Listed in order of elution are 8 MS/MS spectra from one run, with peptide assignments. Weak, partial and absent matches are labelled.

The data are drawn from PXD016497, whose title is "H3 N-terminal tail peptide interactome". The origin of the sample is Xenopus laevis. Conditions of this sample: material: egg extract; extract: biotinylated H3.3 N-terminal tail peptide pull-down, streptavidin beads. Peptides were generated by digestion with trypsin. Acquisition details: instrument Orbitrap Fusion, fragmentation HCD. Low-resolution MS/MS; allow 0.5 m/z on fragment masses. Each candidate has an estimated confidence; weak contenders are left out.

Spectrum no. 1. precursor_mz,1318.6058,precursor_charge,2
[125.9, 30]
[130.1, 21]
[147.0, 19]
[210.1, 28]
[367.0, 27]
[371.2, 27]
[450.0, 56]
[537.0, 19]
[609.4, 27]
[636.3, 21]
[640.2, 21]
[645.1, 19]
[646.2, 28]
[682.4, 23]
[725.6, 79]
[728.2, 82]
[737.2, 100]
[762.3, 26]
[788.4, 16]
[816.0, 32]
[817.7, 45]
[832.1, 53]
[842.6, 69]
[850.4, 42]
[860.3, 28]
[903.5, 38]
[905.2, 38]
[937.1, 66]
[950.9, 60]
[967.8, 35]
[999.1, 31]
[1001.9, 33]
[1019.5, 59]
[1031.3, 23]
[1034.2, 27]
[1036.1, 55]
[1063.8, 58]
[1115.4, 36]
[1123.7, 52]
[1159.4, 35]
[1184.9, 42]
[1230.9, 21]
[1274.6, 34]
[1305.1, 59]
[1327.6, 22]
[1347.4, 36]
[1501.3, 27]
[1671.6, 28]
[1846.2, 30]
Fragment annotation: nothing assigned
Best candidate: no reliable match

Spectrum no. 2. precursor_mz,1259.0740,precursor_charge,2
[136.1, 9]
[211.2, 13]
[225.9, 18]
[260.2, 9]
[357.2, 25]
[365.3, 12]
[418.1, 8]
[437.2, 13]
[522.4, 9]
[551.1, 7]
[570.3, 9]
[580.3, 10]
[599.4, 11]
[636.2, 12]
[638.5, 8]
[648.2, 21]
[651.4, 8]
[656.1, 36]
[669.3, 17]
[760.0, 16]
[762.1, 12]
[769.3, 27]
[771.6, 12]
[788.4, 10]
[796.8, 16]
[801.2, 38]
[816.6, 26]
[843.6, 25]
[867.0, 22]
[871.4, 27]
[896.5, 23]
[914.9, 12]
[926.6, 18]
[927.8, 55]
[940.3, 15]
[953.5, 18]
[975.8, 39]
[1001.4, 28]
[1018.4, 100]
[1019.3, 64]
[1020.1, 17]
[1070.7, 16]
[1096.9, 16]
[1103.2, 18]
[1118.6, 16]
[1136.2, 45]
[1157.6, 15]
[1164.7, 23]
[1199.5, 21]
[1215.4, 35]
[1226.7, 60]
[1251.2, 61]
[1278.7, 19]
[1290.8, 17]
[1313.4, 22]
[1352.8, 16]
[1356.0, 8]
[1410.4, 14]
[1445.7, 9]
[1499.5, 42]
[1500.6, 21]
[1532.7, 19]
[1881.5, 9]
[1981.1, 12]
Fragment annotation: nothing assigned
Best candidate: unidentified

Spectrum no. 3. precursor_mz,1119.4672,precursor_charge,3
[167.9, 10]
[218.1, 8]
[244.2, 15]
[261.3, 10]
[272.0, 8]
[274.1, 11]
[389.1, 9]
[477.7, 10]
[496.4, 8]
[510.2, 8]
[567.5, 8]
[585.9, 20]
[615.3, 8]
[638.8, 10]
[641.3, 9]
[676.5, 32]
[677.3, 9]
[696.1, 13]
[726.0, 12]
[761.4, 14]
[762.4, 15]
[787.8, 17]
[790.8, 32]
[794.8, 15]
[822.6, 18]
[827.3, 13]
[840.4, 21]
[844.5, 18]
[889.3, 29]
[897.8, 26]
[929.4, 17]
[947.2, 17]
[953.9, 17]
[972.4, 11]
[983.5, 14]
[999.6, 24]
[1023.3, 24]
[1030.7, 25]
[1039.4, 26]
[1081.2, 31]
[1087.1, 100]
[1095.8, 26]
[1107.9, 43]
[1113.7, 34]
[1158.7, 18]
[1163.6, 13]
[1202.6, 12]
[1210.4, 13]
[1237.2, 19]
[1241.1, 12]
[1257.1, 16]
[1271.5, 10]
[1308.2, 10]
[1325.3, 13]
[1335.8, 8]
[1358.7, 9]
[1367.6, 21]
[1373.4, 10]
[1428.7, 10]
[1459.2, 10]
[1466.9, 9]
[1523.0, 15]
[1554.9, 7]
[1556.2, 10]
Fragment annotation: nothing assigned
Best candidate: no peptide assigned

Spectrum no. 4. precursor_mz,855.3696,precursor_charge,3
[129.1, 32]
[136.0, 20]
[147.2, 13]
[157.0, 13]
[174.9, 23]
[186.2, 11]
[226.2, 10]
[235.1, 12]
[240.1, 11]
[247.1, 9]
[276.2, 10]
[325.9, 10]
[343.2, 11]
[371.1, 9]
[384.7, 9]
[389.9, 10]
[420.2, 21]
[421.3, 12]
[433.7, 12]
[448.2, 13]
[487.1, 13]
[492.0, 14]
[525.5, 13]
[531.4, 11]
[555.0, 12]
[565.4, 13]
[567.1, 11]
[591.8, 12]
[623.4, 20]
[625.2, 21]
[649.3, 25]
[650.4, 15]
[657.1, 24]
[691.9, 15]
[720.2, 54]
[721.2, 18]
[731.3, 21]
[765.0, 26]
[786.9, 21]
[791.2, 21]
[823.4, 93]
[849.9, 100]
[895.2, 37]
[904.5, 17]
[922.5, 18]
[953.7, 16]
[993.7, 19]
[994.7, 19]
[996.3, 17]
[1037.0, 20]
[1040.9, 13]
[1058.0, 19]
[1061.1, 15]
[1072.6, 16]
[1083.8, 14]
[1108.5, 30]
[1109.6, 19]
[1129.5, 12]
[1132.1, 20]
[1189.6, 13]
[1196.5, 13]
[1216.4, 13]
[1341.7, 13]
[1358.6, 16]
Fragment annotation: nothing assigned
Best candidate: not identified

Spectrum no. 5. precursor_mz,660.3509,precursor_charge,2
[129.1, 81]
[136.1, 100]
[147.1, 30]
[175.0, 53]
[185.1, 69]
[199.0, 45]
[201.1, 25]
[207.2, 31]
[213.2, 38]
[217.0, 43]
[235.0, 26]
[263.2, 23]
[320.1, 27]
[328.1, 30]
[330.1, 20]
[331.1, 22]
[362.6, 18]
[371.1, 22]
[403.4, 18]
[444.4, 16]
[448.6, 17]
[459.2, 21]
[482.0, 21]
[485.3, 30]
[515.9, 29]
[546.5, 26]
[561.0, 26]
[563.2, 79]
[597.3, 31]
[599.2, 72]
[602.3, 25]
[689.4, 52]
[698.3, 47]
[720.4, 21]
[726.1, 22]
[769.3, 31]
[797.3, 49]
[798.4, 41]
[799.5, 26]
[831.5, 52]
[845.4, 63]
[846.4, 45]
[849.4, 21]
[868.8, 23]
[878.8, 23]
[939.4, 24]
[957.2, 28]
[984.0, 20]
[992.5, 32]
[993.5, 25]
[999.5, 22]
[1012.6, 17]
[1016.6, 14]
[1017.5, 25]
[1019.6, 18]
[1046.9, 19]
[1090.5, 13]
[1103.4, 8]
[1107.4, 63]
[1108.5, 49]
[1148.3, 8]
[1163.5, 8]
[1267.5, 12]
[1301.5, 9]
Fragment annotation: y1 +R at 175.0 | y5 at 602.3 | y6 +S at 689.4 | y8 +GV at 845.4 | y9 +F at 992.5 | y10 +D at 1107.4 | b2 +LV at 213.2 | b3 +D at 328.1 | y10-NH3 at 1090.5 | b10-H2O at 1012.6 | a2 at 185.1 | y9 isotope at 993.5 | y10 isotope at 1108.5
Best candidate: LVDFGVSAQLDR
ID confidence: 0.95
Share of listed intensity explained: 26%

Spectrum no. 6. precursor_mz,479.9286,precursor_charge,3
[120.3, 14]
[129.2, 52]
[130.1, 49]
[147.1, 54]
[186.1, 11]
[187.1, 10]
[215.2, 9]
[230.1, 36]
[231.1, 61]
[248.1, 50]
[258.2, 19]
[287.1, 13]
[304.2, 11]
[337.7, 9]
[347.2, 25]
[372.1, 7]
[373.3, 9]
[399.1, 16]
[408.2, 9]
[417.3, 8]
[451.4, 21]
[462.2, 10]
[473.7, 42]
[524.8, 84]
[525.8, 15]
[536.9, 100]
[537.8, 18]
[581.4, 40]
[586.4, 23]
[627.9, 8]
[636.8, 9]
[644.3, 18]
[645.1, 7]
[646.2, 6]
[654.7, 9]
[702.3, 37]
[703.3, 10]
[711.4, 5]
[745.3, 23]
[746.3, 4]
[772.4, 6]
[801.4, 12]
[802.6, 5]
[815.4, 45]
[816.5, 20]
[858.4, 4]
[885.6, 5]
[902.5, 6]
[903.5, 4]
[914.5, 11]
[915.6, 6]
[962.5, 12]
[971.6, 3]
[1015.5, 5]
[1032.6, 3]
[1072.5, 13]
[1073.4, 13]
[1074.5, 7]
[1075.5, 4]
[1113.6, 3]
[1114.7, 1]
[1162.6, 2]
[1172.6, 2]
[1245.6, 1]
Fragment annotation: nothing assigned
Best candidate: no confident match

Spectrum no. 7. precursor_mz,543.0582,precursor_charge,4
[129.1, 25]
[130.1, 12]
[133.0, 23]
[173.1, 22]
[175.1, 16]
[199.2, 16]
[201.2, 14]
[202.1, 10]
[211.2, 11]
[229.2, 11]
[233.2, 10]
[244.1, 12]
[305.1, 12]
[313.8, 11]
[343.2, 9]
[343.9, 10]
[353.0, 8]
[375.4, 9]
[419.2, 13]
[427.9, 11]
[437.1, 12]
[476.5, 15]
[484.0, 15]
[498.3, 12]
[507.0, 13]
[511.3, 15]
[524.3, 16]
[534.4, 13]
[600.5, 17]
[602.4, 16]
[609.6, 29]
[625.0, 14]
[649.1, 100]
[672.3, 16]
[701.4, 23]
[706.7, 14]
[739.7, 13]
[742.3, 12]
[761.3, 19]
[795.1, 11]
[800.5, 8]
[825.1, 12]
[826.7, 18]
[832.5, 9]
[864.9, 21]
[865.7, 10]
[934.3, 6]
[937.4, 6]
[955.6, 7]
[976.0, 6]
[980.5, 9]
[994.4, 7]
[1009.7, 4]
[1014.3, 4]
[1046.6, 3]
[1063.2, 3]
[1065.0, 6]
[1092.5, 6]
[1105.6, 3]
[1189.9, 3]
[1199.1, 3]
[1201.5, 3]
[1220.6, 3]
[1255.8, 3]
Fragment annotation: nothing assigned
Best candidate: no reliable match

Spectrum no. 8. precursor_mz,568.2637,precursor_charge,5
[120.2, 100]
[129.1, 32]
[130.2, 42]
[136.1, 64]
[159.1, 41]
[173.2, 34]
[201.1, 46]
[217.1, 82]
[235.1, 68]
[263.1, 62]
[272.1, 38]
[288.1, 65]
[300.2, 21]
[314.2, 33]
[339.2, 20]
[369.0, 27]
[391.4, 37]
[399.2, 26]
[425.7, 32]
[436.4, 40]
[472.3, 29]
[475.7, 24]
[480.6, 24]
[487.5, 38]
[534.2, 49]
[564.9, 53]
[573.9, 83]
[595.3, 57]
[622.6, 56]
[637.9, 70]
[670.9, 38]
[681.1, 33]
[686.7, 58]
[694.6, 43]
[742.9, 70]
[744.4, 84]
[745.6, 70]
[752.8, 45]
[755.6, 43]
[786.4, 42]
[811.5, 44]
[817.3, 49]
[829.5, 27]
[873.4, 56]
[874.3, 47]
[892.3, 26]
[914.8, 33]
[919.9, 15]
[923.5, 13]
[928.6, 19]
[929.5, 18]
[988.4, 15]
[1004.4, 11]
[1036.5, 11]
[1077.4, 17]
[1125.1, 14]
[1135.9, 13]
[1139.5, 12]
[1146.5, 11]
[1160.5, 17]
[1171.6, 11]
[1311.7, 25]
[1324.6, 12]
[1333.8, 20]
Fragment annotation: nothing assigned
Best candidate: unassigned